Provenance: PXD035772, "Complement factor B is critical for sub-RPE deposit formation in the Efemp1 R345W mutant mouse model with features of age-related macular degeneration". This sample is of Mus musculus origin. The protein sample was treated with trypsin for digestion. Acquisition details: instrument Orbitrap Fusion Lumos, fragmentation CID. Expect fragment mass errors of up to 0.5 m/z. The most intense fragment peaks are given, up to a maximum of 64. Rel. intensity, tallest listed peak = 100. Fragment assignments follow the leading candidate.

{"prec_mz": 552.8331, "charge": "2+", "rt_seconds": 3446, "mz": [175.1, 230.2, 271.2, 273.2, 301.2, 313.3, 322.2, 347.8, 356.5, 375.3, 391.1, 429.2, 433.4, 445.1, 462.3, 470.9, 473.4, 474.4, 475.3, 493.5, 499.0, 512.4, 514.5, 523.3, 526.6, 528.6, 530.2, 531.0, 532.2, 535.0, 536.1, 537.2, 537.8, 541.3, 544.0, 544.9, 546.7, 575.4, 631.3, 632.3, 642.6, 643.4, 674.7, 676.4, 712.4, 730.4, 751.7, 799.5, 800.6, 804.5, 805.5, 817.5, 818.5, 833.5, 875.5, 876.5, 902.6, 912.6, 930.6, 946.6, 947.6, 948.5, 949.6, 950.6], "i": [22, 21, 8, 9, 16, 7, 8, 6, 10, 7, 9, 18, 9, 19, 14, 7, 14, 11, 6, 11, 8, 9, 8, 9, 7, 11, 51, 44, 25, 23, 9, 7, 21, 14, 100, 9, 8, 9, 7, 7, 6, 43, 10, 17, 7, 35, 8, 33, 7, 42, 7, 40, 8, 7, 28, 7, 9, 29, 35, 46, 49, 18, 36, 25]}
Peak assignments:
m/z 175.1: y1 +R
m/z 375.3: y3 +SL
m/z 462.3: y4 +S
m/z 575.4: y5 +I
m/z 676.4: y6 +T
m/z 804.5: y7 +Q
m/z 301.2: b1 +(tmt)-A
m/z 429.2: b2 +Q
m/z 530.2: b3 +T
m/z 643.4: b4 +I
m/z 730.4: b5 +S
m/z 817.5: b6 +S
m/z 930.6: b7 +L
m/z 271.2: y2-NH3
m/z 512.4: b3-H2O
m/z 712.4: b5-H2O
m/z 912.6: b7-H2O
m/z 273.2: a1
m/z 544.0: precursor-H2O^2
m/z 805.5: y7 isotope
m/z 818.5: b6 isotope
Call: (tmt)-AQTISSLR
Confidence: 0.99
Elemental formula: C44[13C]4H86N13[15N]O15; Precursor error: +1.3 ppm; Intensity explained: 45%; Protein's organism: Mus musculus; Stretches of unproven order: none